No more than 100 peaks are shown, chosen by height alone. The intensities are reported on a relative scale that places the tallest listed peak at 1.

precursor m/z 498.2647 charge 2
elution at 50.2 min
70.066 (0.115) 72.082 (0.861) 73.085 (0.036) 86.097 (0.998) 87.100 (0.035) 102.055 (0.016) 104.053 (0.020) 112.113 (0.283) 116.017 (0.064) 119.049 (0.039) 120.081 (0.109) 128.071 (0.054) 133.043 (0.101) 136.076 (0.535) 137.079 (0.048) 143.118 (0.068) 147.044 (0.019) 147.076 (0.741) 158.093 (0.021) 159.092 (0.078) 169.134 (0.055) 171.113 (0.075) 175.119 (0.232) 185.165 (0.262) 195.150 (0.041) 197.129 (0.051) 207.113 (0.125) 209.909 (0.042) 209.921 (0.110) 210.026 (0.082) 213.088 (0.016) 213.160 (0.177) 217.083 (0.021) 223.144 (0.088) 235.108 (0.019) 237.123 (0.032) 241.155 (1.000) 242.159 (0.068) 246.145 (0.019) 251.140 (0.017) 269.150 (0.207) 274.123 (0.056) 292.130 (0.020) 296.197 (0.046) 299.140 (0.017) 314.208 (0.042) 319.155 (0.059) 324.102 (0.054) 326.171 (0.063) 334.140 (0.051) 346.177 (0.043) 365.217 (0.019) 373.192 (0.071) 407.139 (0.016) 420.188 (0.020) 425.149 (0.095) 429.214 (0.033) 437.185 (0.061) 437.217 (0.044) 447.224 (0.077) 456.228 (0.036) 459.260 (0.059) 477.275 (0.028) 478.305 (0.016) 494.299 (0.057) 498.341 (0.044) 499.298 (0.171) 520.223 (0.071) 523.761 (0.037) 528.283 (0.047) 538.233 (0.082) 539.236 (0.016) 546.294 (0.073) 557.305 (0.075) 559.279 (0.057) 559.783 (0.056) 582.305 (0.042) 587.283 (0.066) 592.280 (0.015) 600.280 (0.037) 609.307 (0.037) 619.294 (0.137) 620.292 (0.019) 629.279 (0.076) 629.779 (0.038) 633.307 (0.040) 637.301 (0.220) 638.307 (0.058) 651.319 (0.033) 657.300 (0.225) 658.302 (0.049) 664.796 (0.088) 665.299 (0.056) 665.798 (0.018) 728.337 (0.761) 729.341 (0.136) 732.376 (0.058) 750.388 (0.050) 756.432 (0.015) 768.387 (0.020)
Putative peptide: IVTYC(+57.02)LVAG, 0.99
Modifications: carbamidomethylation on C5
Elemental formula: C45H74N10O13S
Calculated monoisotopic mass: 994.5158 Da
Backbone bonds with an ion: 6 of 8
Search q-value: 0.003
Measured neutral mass: 994.515 Da
Matched peaks: 86.097 (imm(L/I)) | 72.082 (imm(V)) | 147.076 (y2) | 136.076 (imm(Y)) | 185.165 (a2) | 637.301 (b5) | 213.160 (b2) | 619.294 (b5-H2O) | 133.043 (imm(C(cam))) | 425.149 (TYC(+57.02) internal) | 538.233 (TYC(+57.02)L internal) | 171.113 (VA internal) | 373.192 (C(+57.02)LV internal) | 143.118 (VA-CO internal) | 437.185 (YC(+57.02)L internal) | 459.260 (b4-H2O) | 638.307 (b5 iso1) | 732.376 (b6-H2O) | 274.123 (C(+57.02)L internal) | 324.102 (YC(+57.02) internal) | 750.388 (b6) | 137.079 (imm(Y) iso1) | 296.197 (b3-H2O) | 314.208 (b3) | 195.150 (b2-H2O) | 609.307 (a5) | 73.085 (imm(V) iso1) | 87.100 (imm(L/I) iso1) | 477.275 (b4) | 620.292 (b5-H2O iso1) | 246.145 (y3) | 539.236 (TYC(+57.02)L internal iso1) | 407.139 (TYC(+57.02)-H2O internal)

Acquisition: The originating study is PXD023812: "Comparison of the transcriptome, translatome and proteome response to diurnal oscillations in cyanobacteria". Sample species: Synechocystis sp. PCC 6803 substr. GT-I. Conditions of this sample: strain: PCC 6803 substrain GT-I; material: cells; medium: BG-11; setting: turbidostat photobioreactor, artificial day-night light regime, 7% CO2. Proteolysis was carried out with trypsin. Spectra were acquired by HCD fragmentation; the instrument was Q Exactive HF.